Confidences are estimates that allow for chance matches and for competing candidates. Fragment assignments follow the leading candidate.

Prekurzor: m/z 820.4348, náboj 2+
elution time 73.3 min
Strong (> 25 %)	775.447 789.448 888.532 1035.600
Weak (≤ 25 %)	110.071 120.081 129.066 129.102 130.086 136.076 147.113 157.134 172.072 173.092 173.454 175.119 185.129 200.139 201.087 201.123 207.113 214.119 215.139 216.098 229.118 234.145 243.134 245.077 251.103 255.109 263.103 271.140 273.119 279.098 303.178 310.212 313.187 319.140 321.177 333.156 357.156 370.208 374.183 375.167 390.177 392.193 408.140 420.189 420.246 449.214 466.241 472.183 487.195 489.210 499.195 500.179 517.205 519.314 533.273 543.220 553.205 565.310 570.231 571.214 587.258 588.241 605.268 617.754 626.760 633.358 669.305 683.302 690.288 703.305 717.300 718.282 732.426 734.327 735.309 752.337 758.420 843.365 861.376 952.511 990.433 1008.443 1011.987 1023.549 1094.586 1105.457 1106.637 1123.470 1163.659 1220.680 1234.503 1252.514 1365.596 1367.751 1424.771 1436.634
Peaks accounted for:
175.119: y1 +R
303.178: y2 +Q
466.241: y3 +Y
565.310: y4 +V
775.447: y6 +PL
888.532: y7 +I
1035.600: y8 +F
1106.637: y9 +A
1220.680: y10 +N
1367.751: y11 +F
1424.771: y12 +G
216.098: b2 +TN
273.119: b3 +G
420.189: b4 +F
605.268: b6 +NA
752.337: b7 +F
449.214: y3-NH3
758.420: y6-NH3
255.109: b3-H2O
517.205: b5-NH3
587.258: b6-H2O
588.241: b6-NH3
734.327: b7-H2O
735.309: b7-NH3
392.193: a4
172.072: internal-NG
310.212: internal-PLV
319.140: internal-NGF
333.156: internal-FNA
390.177: internal-GFNA
120.081: F immonium
136.076: Y immonium
Interpretation: TNGFNAFIPLVYQR
Match confidence: 0.99
Could also be: none
Mass error: +2.0 ppm
Bond coverage: 11 of 13
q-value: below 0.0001
Order taken from the database: T1-N2, P9-L10

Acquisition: Species in the dataset: Sulfurospirillum multivorans and Sulfurospirillum cavolei NBRC 109482. The enzyme used for digestion was trypsin. Acquired on Orbitrap Fusion with HCD.